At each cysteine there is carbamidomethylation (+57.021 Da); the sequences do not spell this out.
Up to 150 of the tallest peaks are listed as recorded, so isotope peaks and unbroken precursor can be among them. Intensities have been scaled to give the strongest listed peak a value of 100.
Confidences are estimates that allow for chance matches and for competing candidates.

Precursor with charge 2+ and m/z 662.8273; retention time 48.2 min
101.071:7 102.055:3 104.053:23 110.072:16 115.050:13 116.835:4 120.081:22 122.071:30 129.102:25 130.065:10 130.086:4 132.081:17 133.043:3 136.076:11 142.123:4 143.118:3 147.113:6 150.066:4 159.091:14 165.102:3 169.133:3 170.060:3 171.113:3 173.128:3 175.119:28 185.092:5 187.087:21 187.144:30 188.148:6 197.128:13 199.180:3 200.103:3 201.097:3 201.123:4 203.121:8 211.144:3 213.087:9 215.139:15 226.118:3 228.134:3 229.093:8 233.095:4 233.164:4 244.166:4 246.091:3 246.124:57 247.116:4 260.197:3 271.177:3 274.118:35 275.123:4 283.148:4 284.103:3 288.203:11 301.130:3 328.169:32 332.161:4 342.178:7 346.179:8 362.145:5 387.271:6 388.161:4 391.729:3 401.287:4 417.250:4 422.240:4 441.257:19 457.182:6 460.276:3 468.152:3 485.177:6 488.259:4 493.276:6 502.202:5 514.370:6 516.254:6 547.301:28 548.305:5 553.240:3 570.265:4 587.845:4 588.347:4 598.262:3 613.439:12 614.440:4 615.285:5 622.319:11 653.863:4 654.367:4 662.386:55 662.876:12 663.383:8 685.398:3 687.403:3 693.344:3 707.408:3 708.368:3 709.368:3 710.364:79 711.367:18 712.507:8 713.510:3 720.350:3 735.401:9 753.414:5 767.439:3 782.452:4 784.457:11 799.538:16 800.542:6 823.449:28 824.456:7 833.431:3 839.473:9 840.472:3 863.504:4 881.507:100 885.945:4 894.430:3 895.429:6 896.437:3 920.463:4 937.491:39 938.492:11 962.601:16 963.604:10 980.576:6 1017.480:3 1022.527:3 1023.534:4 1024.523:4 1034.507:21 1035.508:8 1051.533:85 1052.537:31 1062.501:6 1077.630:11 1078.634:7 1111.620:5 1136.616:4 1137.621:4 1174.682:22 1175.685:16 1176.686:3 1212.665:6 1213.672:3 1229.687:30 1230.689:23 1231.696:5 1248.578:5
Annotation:
175.119	y1
288.203	y2
387.271	y3
547.301	y4
710.364	y5
823.449	y6
937.491	y7
1051.533	y8
274.118	b2
388.161	b3
502.202	b4
615.285	b5
271.177	y2-NH3
693.344	y5-NH3
920.463	y7-NH3
1034.507	y8-NH3
485.177	b4-NH3
598.262	b5-NH3
246.124	a2
342.178	internal NNL
133.043	C(cam) immonium
136.076	Y immonium
159.091	W immonium
275.123	b2 isotope
548.305	y4 isotope
711.367	y5 isotope
824.456	y6 isotope
938.492	y7 isotope
1035.508	y8-NH3 isotope
1052.537	y8 isotope
Putative peptide: SWNNLYCVLR, secure
Mods: only the fixed ones
Intensity explained: 36%
Bond coverage: 8 of 9
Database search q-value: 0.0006
Protein match: Isoform 2 of Spectrin beta chain, erythrocytic (SPTB, P11277-2)
Location: 2202-2211
Taxon: Homo sapiens
Measured neutral mass: 1323.640 Da
Probably mixed in: LTMVPPNIAELK, 2+, precursor 663.38. Ions: y1 147.113, b2 215.139, y2 260.197, b3 346.179, y4 460.276, y6 687.403, y7 784.457, y8 881.507, y9 980.576, y10 1111.620, y11 1212.665

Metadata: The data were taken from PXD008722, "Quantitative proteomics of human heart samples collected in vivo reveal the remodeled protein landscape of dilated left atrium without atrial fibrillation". The sample was taken from Homo sapiens. Experimental condition: material: right atrium biopsy; clinical group: mitral valve regurgitation; fraction: 5. Protease: trypsin. Run on Q Exactive, fragmented with HCD.